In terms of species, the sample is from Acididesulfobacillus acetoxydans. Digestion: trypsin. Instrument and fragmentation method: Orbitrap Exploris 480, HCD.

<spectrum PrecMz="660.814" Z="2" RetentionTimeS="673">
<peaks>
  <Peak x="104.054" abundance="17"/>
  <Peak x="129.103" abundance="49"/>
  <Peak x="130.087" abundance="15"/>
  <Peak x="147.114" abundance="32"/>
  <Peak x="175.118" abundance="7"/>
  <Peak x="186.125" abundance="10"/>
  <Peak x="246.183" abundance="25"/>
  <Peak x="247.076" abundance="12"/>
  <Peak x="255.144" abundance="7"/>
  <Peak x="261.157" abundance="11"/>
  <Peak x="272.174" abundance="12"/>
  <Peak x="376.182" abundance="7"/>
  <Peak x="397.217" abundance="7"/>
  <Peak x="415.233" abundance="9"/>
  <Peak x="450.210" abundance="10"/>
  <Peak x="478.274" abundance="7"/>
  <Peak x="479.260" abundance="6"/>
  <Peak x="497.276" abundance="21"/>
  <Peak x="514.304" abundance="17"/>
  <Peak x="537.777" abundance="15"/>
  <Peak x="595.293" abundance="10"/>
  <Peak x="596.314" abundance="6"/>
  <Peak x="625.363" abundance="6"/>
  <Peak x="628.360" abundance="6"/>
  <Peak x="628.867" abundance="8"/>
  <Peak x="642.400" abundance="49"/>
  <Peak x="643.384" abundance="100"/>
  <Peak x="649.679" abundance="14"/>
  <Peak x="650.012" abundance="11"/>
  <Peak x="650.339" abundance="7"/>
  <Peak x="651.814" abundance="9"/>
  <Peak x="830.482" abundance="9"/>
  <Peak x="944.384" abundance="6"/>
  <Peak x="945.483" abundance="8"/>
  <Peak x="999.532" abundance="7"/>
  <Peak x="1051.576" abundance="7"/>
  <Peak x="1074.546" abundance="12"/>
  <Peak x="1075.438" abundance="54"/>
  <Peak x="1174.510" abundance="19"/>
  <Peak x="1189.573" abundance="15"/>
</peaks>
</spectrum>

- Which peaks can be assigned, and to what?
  {"y1 +K": 147.114, "y2 +V": 246.183, "y7": 830.482, "y9 +ED": 1074.546, "y9++": 537.777, "y10 +D": 1189.573, "y10++": 595.293, "b2 +MD": 247.076, "b9": 1075.438, "b10 +V": 1174.510, "y1-H2O": 129.103, "y1-NH3": 130.087, "precursor-H2O++": 651.814, "immonium M": 104.054}

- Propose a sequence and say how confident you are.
  MDEDERIGEVK
P(correct): 99%